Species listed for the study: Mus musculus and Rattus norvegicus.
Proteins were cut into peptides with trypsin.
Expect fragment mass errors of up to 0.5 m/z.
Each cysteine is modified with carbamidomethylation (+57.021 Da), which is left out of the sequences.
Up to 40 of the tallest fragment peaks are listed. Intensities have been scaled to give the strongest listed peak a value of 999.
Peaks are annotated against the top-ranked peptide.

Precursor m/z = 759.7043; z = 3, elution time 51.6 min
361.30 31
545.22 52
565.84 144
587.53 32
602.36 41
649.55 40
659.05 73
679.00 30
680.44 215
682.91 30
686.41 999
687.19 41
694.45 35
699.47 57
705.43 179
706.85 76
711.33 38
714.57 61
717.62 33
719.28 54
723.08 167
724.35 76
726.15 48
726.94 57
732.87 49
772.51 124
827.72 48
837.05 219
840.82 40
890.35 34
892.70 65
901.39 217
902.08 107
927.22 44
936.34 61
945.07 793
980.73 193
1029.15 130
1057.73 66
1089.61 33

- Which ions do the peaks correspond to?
  686.41 y19+++; 945.07 y17++; 837.05 y15++; 901.39 y16++; 680.44 y19-H2O+++; 980.73 y18++; 705.43 y20+++; 723.08 y13++; 565.84 y10++; 1029.15 y19++; 659.05 y12++; 602.36 y5

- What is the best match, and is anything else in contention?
  1. YGPASEEVQADSGIRDLENVK: very high, 99%

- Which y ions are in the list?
  y5, y10, y12, y13, y15, y16, y17, y18, y19 and y20.

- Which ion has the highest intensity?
  For m/z 686.41, the assignment is y19+++: the last 19 residues (PASEEVQADSGIRDLENVK), charge 3+.

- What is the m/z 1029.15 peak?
  m/z 1029.15 corresponds to y19++, i.e. the last 19 residues (PASEEVQADSGIRDLENVK), charge 2+.

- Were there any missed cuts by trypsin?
  Yes, 1: after R15.